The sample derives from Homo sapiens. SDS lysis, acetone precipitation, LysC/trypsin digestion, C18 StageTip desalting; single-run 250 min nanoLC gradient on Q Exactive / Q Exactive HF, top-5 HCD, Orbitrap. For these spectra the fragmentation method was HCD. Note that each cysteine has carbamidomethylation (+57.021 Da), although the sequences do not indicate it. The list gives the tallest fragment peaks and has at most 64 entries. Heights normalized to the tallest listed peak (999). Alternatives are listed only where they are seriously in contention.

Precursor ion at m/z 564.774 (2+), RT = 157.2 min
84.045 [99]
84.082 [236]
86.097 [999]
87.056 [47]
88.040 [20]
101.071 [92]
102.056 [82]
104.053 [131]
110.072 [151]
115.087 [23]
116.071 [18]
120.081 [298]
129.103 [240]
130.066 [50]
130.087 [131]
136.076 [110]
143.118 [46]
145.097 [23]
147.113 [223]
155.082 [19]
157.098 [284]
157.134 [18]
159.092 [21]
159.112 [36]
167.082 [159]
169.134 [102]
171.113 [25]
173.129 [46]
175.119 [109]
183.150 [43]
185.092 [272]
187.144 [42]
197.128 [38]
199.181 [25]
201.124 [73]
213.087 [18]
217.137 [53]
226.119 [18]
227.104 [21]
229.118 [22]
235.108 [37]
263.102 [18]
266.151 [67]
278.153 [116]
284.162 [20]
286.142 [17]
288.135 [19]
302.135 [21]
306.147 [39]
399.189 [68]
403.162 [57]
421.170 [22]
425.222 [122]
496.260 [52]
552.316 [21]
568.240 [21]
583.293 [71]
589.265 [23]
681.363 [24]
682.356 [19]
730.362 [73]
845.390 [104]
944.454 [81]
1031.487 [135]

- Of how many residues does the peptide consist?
  Its length is 10 residues.

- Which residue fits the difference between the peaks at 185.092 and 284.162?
  The residue mass of valine (V) is 99.068, which matches the gap of 99.070.

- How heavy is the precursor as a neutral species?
  1127.533 Da. Working: subtract the proton mass 1.00728 from the m/z, then multiply by 2.

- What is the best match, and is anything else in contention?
  PSVDFSAFMK
Confidence: 99%
Other candidates: none in contention

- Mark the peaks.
  84.082 [imm(K-NH3)] | 88.040 [imm(D)] | 104.053 [imm(M)] | 120.081 [imm(F)] | 129.103 [y(1)-H2O] | 130.087 [y(1)-NH3] | 147.113 [y(1)] | 157.098 [a(2)] | 167.082 [b(2)-H2O] | 185.092 [b(2)] | 235.108 [internal FS] | 263.102 [internal DF] | 266.151 [b(3)-H2O] | 278.153 [y(2)] | 284.162 [b(3)] | 288.135 [internal FSA-H2O] | 302.135 [internal SVD] | 306.147 [internal FSA] | 399.189 [b(4)] | 421.170 [internal DFSA] | 425.222 [y(3)] | 496.260 [y(4)] | 583.293 [y(5)] | 730.362 [y(6)] | 845.390 [y(7)] | 944.454 [y(8)] | 1031.487 [y(9)]

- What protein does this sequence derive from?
  E3 ubiquitin-protein ligase RNF213 (RNF213, Q63HN8), residues 1481 to 1490.

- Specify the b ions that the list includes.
  b2, b3 and b4.

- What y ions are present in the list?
  y1, y2, y3, y4, y5, y6, y7, y8 and y9.

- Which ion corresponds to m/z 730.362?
  At m/z 730.362: y(6), corresponding to the last 6 residues (FSAFMK), charge 1+.